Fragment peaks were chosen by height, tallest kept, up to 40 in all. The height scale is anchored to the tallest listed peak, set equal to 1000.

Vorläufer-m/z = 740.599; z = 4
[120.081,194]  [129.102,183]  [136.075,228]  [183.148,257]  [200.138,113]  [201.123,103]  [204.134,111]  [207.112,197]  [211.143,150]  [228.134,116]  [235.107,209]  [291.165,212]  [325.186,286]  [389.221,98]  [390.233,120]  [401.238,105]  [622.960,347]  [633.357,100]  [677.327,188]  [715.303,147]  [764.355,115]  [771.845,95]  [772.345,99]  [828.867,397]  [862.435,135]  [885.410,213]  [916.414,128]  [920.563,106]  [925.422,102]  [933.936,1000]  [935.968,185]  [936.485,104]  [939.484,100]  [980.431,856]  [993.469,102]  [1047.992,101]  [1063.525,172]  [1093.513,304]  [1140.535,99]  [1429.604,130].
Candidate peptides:
* KLM[+15.9949]SSNSTDLPLNIEC[+57.0215]FMNDKDVSGK (0.99)
Modifications: oxidation on M3 and carbamidomethylation on C16
Elemental formula: C123H203N33O45S3
Theoretical neutral mass: 2958.3773 Da
Cleavages seen: 16 of 25
Species: Homo sapiens
Observed mass: 2958.367 Da
Residues whose order the peaks leave open: K1-M3, S4-N6, E15-C16, M18-D20, K21-D22, G25-K26
Interpreted peaks: y2 (204.134), y3 (291.165), y4 (390.233), y6 (633.357), y9 (993.469), y10 (1140.535), y12 (1429.604), y12^2 (715.303), y13^2 (771.845), y14^2 (828.867), y15^2 (885.410), y16^2 (933.936), y16^3 (622.960), y18^2 (1047.992), b3 (389.221), b6 (677.327), b7 (764.355), b9 (980.431), b10 (1093.513), y1-H2O (129.102), y16-NH3^2 (925.422), internal LP-CO (183.148), internal LN-CO (200.138), internal LP (211.143), internal LN (228.134), internal PLN (325.186), imm F (120.081), y13^2 13C (772.345)

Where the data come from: The sample is from Homo sapiens. Sample conditions: extract: whole proteome; method: triplex SILAC (light/medium/heavy), basic reversed-phase fractionation, Q Exactive; silac mix: light lenalidomide 1 uM, medium lenalidomide 10 uM, heavy DMSO; fraction: 16. Protein digestion was performed with trypsin. Fragmented using HCD.